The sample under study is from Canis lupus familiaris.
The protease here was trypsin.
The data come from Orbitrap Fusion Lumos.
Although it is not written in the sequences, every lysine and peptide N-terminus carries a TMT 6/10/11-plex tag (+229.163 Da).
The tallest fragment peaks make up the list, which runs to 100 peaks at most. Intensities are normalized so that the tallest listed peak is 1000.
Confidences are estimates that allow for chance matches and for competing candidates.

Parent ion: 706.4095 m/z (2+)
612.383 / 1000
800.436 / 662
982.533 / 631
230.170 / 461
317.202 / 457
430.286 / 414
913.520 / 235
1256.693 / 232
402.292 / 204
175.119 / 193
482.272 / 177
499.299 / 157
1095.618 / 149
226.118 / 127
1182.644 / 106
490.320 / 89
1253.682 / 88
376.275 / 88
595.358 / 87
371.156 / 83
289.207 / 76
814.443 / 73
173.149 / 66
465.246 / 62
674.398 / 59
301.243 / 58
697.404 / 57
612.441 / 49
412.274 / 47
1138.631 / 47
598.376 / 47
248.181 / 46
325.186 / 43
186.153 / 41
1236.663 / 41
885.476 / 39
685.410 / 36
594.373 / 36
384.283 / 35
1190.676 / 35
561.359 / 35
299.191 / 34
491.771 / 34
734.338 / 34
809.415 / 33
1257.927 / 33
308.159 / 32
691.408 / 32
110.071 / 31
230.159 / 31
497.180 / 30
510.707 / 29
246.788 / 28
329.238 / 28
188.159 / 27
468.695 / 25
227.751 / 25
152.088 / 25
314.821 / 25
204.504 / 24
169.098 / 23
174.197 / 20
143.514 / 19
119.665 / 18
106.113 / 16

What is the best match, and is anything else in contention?
SLPASDLPQVR
Reliability: very high, 99%

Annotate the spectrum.
ion	m/z
PA internal	169.098
y1	175.119
PQ internal	226.118
whole tag	230.170
a1	289.207
b1	317.202
PQV internal	325.186
PASD internal	371.156
a2	402.292
b2-H2O	412.274
b2	430.286
y4-NH3	482.272
y9++	491.771
y4	499.299
y5-NH3	595.358
b4	598.376
y5	612.383
b5	685.410
precursor-H2O++	697.404
b6	800.436
y7	814.443
y8	885.476
b7	913.520
y9	982.533
y10	1095.618
b9	1138.631

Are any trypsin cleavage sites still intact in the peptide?
No, none.

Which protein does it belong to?
Unconventional myosin-Id (MYO1D, F1PRN2), residues 791 to 801.

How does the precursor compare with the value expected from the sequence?
Using the theoretical m/z of 706.4090, one obtains an error of +0.8 ppm.

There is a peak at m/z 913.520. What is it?
mz=913.520; ion=b7; description=the first 7 residues (SLPASDL), charge 1+